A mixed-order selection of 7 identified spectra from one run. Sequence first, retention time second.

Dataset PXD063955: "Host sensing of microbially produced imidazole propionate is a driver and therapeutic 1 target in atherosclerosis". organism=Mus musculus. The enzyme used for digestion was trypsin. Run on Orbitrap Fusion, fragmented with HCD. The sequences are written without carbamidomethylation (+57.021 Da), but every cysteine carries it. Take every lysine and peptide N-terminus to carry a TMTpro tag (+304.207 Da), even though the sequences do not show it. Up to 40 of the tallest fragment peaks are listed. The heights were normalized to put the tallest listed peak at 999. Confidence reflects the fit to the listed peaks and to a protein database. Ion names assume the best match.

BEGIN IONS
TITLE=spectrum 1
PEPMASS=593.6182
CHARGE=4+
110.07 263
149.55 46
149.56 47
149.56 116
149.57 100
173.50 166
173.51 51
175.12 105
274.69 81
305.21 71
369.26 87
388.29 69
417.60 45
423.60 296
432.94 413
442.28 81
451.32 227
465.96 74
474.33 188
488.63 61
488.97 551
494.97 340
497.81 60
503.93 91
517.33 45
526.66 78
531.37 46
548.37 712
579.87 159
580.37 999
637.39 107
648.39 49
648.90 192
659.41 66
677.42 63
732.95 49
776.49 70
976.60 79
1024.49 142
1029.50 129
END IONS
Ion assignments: 580.37: b5(2+) | 548.37: y2 | 432.94: b6(3+) | 494.97: b8(3+) | 110.07: imm H | 451.32: y1 | 648.90: b6(2+) | 474.33: b3(2+) | 369.26: b1(2+) | 274.69: y2(2+) | 976.60: y6 | 465.96: b7(3+) | 305.21: whole tag | 776.49: y4 | 659.41: y3-18 | 677.42: y3 | 732.95: b8-18(2+)
Top candidate: KPLPDHVSIVEPK (0.99)
RT (min): 106.6

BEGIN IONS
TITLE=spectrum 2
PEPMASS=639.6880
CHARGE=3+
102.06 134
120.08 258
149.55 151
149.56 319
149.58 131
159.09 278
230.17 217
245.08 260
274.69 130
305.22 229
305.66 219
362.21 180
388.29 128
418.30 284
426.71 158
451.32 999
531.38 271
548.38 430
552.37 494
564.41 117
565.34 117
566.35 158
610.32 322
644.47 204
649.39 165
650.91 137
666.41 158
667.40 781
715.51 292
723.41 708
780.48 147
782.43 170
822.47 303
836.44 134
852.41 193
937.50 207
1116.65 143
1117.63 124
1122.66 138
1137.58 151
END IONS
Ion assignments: 451.32: y1 | 667.40: y3 | 723.41: b4 | 552.37: y2 | 610.32: b3 | 822.47: b5 | 245.08: int DE | 305.22: whole tag | 937.50: b6 | 649.39: y3-18 | 1137.58: b8 | 780.48: y4 | 102.06: imm E
Top candidate: M(ox)TGLVDEAIDTK (0.99)
RT (min): 136.1

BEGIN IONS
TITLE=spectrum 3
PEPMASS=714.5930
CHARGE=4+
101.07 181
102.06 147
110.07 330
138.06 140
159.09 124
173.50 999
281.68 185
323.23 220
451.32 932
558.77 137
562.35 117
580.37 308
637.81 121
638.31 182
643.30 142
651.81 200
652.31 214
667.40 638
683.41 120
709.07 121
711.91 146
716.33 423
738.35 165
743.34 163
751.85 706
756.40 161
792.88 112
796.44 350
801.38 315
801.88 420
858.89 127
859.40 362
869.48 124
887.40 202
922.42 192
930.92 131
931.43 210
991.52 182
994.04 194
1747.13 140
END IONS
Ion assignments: 451.32: y1 | 751.85: b10(2+) | 667.40: y3 | 716.33: b9(2+) | 801.88: b11(2+) M+1 | 796.44: y4 | 110.07: imm H | 801.38: b11(2+) | 580.37: y2 | 652.31: b8(2+) M+1 | 931.43: b14(2+) M+1 | 887.40: b13(2+) | 651.81: b8(2+) | 281.68: y2-18(2+) | 101.07: imm Q | 743.34: b10-17(2+) | 102.06: imm E | 643.30: b8-17(2+) | 558.77: b7(2+) | 930.92: b14(2+) | 858.89: b12(2+) | 159.09: imm W | 562.35: y2-18
Top candidate: HSESEQNWEAVDGSQAESEK (0.99)
RT (min): 47.6

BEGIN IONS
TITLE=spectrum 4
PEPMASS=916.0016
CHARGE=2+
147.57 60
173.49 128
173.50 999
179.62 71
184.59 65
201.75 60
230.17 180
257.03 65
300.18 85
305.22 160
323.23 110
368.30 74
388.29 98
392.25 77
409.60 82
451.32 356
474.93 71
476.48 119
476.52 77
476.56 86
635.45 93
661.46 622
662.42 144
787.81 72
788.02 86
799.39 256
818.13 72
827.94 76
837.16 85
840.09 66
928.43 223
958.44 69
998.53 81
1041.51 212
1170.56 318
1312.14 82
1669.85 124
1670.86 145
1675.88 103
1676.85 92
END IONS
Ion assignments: 661.46: y3 | 451.32: y1 | 1170.56: b7 | 799.39: b4 | 928.43: b5 | 1041.51: b6 | 305.22: whole tag | 392.25: b1
Top candidate: SYEDELEPLK (0.99)
RT (min): 148.5

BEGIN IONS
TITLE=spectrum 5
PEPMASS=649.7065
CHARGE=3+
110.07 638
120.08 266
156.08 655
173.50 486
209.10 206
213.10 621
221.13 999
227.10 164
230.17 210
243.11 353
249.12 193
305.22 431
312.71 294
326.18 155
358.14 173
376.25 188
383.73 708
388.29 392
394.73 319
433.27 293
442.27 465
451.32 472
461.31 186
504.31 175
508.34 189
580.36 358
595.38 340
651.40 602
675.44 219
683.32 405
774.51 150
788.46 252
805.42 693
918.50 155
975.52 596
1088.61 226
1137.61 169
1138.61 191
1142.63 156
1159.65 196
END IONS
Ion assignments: 805.42: b4 | 110.07: imm H | 651.40: y3 | 975.52: b6 | 451.32: y1 | 305.22: whole tag | 580.36: y2 | 394.73: y4(2+) | 788.46: y4 | 1088.61: b7 | 1159.65: b8 | 376.25: b1 | 504.31: b2 | 1142.63: b8-17 | 918.50: b5
Top candidate: AQWDIGIAHAEK (0.90)
RT (min): 117.7

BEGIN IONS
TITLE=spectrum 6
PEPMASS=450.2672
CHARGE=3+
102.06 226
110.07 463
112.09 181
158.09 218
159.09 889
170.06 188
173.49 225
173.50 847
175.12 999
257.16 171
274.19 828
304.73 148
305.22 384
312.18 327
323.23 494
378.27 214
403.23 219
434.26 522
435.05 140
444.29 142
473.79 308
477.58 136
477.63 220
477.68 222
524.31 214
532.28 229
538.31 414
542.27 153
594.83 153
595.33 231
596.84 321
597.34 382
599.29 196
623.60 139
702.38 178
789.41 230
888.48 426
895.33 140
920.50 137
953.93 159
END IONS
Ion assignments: 175.12: y1 | 274.19: y2 | 888.48: y8 | 538.31: b7(2+) | 305.22: whole tag | 473.79: b6(2+) | 789.41: y7 | 532.28: y4 | 102.06: imm E | 403.23: y3 | 158.09: y1-17 | 112.09: imm R-17 | 702.38: y6 | 257.16: y2-17
Top candidate: RVSAVEEVR (0.99)
RT (min): 22.2

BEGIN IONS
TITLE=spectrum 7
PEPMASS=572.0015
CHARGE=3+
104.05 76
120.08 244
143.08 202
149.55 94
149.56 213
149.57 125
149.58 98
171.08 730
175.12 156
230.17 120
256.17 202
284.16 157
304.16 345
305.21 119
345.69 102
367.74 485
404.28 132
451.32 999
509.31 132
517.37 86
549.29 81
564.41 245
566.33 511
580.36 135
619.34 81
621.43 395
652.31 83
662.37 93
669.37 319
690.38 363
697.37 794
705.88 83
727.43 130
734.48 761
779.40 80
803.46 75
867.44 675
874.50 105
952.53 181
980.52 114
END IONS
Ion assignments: 451.32: y1 | 566.33: precursor-17(3+) | 690.38: b4 | 120.08: imm F | 256.17: int ALA | 580.36: y2 | 727.43: y3 | 305.21: whole tag | 874.50: b6 | 619.34: b3 | 803.46: b5
Top candidate: GEQALALFEK (0.90)
RT (min): 193.2